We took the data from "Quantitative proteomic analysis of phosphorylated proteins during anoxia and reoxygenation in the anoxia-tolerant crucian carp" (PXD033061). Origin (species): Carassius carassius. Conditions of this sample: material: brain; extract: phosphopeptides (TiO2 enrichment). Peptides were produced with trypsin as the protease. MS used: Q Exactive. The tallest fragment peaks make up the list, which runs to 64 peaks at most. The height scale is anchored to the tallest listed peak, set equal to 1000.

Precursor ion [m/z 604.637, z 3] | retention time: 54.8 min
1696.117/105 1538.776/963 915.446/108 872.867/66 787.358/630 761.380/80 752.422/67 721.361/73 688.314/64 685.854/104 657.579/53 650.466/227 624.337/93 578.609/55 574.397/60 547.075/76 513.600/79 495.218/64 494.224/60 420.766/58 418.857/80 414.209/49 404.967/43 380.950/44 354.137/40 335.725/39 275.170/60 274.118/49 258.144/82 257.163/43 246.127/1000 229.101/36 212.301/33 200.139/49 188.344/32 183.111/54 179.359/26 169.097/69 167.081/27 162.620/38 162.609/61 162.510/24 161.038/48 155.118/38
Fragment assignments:
  169.097 PA internal
  246.127 a2
  258.144 y2-NH3
  274.118 b2
  275.170 y2
  513.600 y14 3+
  624.337 PALDNI internal
  685.854 y12 2+
  721.361 y13 2+
  761.380 y14-NH3 2+
  787.358 y7
  915.446 y8
  1538.776 y14
Best candidate: C(+57.02)IPALDNIKPANDDQK [0.90]
Bond coverage: 6 of 15
Measured neutral mass: 1810.889 Da
Order taken from the database: C1-I2, L5-I8, P10-D14, Q15-K16